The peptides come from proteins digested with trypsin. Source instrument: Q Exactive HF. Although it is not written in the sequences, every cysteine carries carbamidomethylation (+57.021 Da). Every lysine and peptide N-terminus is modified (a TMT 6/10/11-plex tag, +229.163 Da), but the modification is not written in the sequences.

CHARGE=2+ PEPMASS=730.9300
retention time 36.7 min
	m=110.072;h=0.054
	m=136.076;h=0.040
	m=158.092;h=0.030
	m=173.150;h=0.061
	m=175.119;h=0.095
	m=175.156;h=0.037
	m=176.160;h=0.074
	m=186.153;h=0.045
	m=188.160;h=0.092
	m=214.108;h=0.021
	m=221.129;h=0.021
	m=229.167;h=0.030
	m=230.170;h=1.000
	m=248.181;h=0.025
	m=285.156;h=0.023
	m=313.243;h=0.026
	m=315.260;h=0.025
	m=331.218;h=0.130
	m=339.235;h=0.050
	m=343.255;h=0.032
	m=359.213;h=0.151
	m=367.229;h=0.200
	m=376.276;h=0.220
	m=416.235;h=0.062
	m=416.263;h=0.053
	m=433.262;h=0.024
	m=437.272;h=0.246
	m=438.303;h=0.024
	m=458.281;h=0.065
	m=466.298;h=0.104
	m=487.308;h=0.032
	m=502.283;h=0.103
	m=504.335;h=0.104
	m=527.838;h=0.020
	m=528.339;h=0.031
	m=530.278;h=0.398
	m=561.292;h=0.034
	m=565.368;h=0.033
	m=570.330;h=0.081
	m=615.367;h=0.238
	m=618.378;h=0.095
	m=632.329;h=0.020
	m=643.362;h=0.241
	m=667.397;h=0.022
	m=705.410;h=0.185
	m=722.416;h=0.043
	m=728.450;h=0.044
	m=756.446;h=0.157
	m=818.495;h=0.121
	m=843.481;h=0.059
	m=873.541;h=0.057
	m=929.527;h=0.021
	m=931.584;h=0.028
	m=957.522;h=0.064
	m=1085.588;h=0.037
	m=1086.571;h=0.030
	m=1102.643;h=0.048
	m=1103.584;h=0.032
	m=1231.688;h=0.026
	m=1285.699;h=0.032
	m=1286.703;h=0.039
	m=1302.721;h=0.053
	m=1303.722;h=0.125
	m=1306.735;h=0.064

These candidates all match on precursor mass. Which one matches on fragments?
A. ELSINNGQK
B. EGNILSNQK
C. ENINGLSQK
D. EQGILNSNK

Best fit: B
Ion matches (b and y): 6 for A, 15 for B, 6 for C and 4 for D.

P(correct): 99%
Assignments:
mz,ion
376.276,y1
504.335,y2
618.378,y3
705.410,y4
818.495,y5
931.584,y6
1102.643,y8
359.213,b1
416.235,b2
530.278,b3
643.362,b4
756.446,b5
843.481,b6
957.522,b7
1085.588,b8
487.308,y2-NH3
331.218,a1
502.283,a3
615.367,a4
728.450,a5
929.527,a7
722.416,precursor-NH3++
285.156,int GNI
230.170,whole tag